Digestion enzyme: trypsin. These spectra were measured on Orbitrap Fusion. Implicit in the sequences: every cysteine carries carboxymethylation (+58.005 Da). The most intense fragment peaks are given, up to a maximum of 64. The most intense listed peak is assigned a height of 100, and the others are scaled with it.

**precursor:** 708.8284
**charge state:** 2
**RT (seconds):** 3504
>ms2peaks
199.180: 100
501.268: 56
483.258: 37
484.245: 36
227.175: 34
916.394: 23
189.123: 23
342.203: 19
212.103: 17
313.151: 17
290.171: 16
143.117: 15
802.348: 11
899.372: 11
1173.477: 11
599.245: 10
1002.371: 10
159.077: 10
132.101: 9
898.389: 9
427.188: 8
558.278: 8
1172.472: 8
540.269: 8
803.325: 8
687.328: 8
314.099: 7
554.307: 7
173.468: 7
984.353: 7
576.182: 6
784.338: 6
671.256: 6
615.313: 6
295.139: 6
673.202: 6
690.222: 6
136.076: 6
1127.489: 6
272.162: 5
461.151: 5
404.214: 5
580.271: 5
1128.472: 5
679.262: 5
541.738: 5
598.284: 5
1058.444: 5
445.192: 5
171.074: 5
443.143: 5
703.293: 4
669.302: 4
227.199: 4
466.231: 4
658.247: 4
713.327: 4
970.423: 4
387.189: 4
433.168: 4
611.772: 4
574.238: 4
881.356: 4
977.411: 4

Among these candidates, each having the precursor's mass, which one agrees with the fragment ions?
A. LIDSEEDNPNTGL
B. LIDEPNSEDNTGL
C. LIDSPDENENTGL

Answer: A, LIDSEEDNPNTGL. The b and y ions that match come to 13 for A, 7 for B and 7 for C.

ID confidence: firm
Peaks accounted for: {"y1": 132.101, "internal TG": 159.077, "y2": 189.123, "a2": 199.180, "internal NP": 212.103, "b2": 227.175, "y3-H2O": 272.162, "y3": 290.171, "internal PNT-H2O": 295.139, "internal PNT": 313.151, "b3": 342.203, "y4-NH3": 387.189, "y4": 404.214, "internal IDSE": 445.192, "internal DSEE": 461.151, "y5-H2O": 483.258, "y5-NH3": 484.245, "y5": 501.268, "b5-H2O": 540.269, "b5": 558.278, "y6-NH3": 598.284, "y6": 615.313, "b6-H2O": 669.302, "b6": 687.328, "b7-H2O": 784.338, "b7": 802.348, "b8-H2O": 898.389, "b8-NH3": 899.372, "b8": 916.394, "y9-H2O": 970.423, "b10": 1127.489, "y11-H2O": 1172.472, "y11-H2O M+1": 1173.477}